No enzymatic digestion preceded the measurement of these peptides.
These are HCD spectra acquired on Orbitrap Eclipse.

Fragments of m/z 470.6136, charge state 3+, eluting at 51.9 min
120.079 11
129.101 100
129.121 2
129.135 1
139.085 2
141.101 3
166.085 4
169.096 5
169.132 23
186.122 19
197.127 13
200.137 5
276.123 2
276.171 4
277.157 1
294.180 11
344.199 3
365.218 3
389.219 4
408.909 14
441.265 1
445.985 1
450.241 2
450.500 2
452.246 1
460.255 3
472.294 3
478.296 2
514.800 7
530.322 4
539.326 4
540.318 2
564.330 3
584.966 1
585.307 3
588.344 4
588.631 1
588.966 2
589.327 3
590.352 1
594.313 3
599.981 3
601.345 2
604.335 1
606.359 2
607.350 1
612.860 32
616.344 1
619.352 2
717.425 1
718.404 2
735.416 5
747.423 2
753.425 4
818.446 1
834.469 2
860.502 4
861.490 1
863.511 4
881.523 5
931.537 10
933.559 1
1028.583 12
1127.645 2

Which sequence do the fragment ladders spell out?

Neutral precursor mass: 1408.819 Da, from m/z 470.6136 at charge 3+.

y ions: C-terminus first, starting mass water plus a proton (19.018):
y1 166.085: +147.067 = F
y2 294.180: +128.095 = K
y3 365.218: +71.038 = A
y4 478.296: +113.078 = L/I
y5 606.359: +128.063 = Q
y6 753.425: +147.066 = F
y7 881.523: +128.098 = K
y8 1028.583: +147.060 = F
y9 1127.645: +99.062 = V
Delta (MH+ - last y): 282.18 = an unresolved gap

These steps get as far as (282.18 Da)VFKFQLAKF, leaving the gaps open. L is written for L/I.

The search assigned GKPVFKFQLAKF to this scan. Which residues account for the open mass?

- GKP: calculated 282.169, observed 282.18
The peptide's calculated mass is 1408.823 Da.

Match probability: 0.99
Peak labels: Imm-F (120.08) | y1 (166.09) | b2-NH3 (169.10) | b2 (186.12) | y2-H2O (276.17) | y2-NH3 (277.16) | y2 (294.18) | y3 (365.22) | int(FQL) (389.22) | y10³⁺ (408.91) | y7²⁺ (441.27) | int(FQLA) (460.26) | y4 (478.30) | y8²⁺ (514.80) | y9²⁺ (564.33) | y5-NH3 (589.33) | y10-NH3²⁺ (604.34) | y5 (606.36) | y10²⁺ (612.86) | y6 (753.43) | y7 (881.52) | y8 (1028.58) | y9 (1127.65)